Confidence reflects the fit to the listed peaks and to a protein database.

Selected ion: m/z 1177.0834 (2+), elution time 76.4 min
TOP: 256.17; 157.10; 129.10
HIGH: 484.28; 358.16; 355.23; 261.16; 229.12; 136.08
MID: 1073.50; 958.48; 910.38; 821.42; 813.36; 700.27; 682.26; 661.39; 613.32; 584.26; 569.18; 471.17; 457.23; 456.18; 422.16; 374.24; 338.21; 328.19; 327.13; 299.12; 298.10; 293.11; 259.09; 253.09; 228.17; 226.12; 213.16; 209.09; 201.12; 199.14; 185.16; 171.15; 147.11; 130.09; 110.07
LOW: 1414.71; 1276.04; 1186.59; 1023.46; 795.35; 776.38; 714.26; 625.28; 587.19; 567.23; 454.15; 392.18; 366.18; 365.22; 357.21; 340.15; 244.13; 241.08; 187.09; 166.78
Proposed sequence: (+43.01)-LVVEEYYEVLDHC(+57.02)SSILNK, 99%
Modifications: carbamylation on the N-terminus and carbamidomethylation on C13
Monoisotopic mass: 2352.1308 Da
Error: +9.1 ppm
Intensity explained: 85%
Organism: Homo sapiens
Measured neutral mass: 2352.152 Da
Peaks accounted for:
* 147.11 = y1 +K
* 261.16 = y2 +N
* 374.24 = y3 +L
* 661.39 = y6 +SSI
* 821.42 = y7 +C(+57.02)
* 958.48 = y8 +H
* 1073.50 = y9 +D
* 1186.59 = y10 +L
* 157.10 = b1 +(+43.01)-L
* 256.17 = b2 +V
* 355.23 = b3 +V
* 484.28 = b4 +E
* 613.32 = b5 +E
* 776.38 = b6 +Y
* 130.09 = y1-NH3
* 244.13 = y2-NH3
* 357.21 = y3-NH3
* 129.10 = a1
* 228.17 = a2
* 171.15 = int(VV-CO)
* 185.16 = int(VL-CO)
* 199.14 = int(VV)
* 201.12 = int(SI)
* 213.16 = int(VL)
* 229.12 = int(VE)
* 241.08 = int(EE-H2O)
* 253.09 = int(DH)
* 259.09 = int(EE)
* 293.11 = int(EY)
* 298.10 = int(HC(+57.02))
* 327.13 = int(YY)
* 328.19 = int(VVE)
* 340.15 = int(VEE-H2O)
* 358.16 = int(VEE)
* 366.18 = int(LDH)
* 392.18 = int(YEV)
* 422.16 = int(EEY)
* 456.18 = int(EYY)
* 457.23 = int(VVEE)
* 110.07 = imm(H)
* 136.08 = imm(Y)

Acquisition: The sample comes from Homo sapiens. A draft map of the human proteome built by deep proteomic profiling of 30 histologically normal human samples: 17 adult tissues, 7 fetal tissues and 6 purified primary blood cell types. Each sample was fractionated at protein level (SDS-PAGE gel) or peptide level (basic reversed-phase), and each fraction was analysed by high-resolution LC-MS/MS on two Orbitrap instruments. Conditions of this sample: clinical group: histologically normal; time: adult; material: CD4+ T cells; extract: basic reversed-phase peptide fractionation; method: basic reversed-phase fractionation, LTQ Orbitrap Velos; fraction: 12. Enzyme used for proteolysis: trypsin. Precursors were fragmented using HCD.